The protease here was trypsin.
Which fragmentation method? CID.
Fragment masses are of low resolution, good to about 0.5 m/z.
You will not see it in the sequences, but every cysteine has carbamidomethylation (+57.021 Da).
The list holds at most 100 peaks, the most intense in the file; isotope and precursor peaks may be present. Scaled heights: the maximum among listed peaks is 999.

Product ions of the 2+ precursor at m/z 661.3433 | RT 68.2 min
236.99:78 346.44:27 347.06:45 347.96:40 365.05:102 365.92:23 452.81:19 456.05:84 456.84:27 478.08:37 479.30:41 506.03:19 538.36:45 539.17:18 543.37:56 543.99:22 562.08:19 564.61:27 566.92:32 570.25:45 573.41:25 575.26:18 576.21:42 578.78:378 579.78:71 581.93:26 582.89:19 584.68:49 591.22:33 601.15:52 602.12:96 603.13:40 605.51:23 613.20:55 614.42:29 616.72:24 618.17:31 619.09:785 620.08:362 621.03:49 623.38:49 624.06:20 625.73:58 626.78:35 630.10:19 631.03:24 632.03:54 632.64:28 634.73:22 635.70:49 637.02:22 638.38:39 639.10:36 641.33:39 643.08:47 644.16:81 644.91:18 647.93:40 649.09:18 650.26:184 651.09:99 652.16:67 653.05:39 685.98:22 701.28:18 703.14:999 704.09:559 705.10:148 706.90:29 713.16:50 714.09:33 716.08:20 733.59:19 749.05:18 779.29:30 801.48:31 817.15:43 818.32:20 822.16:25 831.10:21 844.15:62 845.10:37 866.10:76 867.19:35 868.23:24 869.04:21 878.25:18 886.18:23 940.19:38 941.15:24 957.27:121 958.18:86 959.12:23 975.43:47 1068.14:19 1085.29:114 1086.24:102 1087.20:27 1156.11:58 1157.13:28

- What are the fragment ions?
  236.99 → y2+
365.05 → y3+
365.92 → y3+ M+1
456.05 → b4+
478.08 → y4+
601.15 → b5-H2O+
602.12 → b5-NH3+
603.13 → b5-NH3+ M+1
619.09 → b5+
620.08 → b5+ M+1
703.14 → y6+
704.09 → y6+ M+1
716.08 → b6+
844.15 → b7+
845.10 → b7+ M+1
940.19 → b8-NH3+
941.15 → b8-NH3+ M+1
957.27 → b8+
958.18 → b8+ M+1
1085.29 → b9+

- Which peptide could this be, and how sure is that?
  VLNEYPQIQAF - 99%